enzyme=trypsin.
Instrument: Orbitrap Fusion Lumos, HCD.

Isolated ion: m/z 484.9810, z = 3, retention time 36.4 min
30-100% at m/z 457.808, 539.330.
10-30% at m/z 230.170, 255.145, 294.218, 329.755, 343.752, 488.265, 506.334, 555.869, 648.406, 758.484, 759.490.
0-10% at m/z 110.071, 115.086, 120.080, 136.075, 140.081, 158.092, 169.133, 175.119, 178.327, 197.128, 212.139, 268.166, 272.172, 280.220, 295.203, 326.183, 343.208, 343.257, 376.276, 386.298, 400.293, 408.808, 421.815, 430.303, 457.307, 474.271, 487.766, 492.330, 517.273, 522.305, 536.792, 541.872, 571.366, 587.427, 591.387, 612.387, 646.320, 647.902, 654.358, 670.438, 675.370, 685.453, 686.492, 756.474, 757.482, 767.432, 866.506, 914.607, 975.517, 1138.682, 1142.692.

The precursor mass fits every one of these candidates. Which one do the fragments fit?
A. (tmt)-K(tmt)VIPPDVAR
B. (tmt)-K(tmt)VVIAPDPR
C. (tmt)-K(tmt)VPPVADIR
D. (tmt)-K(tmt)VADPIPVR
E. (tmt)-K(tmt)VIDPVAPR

Option E, (tmt)-K(tmt)VIDPVAPR. Matched b and y ions: 9 for A, 9 for B, 8 for C, 7 for D and 16 for E.

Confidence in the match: near certain
Labelled peaks: {"y1-17": 158.09, "int(PV-28)": 169.13, "y1": 175.12, "int(PV)": 197.13, "tag ion": 230.17, "y2-17": 255.15, "int(PVA)": 268.17, "y2": 272.17, "b1^2+": 294.22, "y3-17": 326.18, "y3": 343.21, "b2^2+": 343.75, "b3^2+": 400.29, "b4^2+": 457.81, "b5^2+": 506.33, "y5-17": 522.31, "y5": 539.33, "b6^2+": 555.87, "b1": 587.43, "b7^2+": 591.39, "y6": 654.36, "b2": 686.49, "y8": 866.51, "b4": 914.61}
Likely interfering peptide: (tmt)-VLEVHENLDR (3+), giving y4 517.27, b3 571.37, y5 646.32, b4 670.44